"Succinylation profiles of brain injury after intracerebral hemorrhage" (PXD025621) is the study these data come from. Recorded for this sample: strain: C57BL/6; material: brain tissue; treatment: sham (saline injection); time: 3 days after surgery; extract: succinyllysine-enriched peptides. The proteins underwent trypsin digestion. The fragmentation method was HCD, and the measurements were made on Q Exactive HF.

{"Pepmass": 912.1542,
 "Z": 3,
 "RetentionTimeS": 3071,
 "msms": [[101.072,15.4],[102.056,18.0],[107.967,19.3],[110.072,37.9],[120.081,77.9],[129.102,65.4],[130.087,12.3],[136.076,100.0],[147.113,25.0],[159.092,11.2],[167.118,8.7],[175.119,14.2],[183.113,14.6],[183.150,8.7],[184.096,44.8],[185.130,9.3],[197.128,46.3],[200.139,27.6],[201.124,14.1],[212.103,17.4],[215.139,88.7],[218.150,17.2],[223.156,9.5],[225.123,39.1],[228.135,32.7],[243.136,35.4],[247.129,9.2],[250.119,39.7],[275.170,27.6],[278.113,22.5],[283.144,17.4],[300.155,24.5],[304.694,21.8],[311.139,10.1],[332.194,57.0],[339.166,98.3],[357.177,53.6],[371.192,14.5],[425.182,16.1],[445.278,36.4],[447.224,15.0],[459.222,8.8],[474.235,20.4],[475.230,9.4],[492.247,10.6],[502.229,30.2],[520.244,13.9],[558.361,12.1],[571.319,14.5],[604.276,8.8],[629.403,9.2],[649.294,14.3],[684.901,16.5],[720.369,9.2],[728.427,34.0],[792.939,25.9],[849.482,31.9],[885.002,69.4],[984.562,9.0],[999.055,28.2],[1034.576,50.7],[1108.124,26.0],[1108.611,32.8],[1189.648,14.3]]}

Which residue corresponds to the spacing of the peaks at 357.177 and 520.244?
The spacing comes out at 163.067. That corresponds to tyrosine (Y), residue mass 163.063.

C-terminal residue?
Lysine [K].

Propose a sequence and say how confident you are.
ELNYFAK(+100.02)ALESPERPFLAILGGAK [high]

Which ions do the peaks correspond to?
a1: 102.056
imm F: 120.081
y1-H2O: 129.102
y1-NH3: 130.087
imm Y: 136.076
y1: 147.113
AL internal: 185.130
y2-H2O: 200.139
y2-NH3: 201.124
a2: 215.139
y2: 218.150
b2-H2O: 225.123
LN internal: 228.135
b2: 243.136
NY-CO internal: 250.119
y3: 275.170
NY internal: 278.113
YF-CO internal: 283.144
AK(+100.02) internal: 300.155
YF internal: 311.139
y4: 332.194
b3-H2O: 339.166
b3: 357.177
AK(+100.02)A internal: 371.192
NYF internal: 425.182
y5: 445.278
FAK(+100.02) internal: 447.224
a4: 492.247
b4-H2O: 502.229
b4: 520.244
y6: 558.361
y7: 629.403
b5-H2O: 649.294
y13(2+): 684.901
y14(2+): 728.427
y15(2+): 792.939
y16(2+): 849.482
y17(2+): 885.002
y18(2+): 999.055
y19(2+): 1034.576
y20(2+): 1108.124
y21(2+): 1189.648

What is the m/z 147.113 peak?
Peak at m/z 147.113, assigned y1: the last residue (K), charge 1+.

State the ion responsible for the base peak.
The ion observed at m/z 136.076 is imm Y. It represents the immonium ion of tyrosine.

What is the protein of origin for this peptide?
Phosphoglycerate kinase 1 (Pgk1, P09411), residues 193 to 216.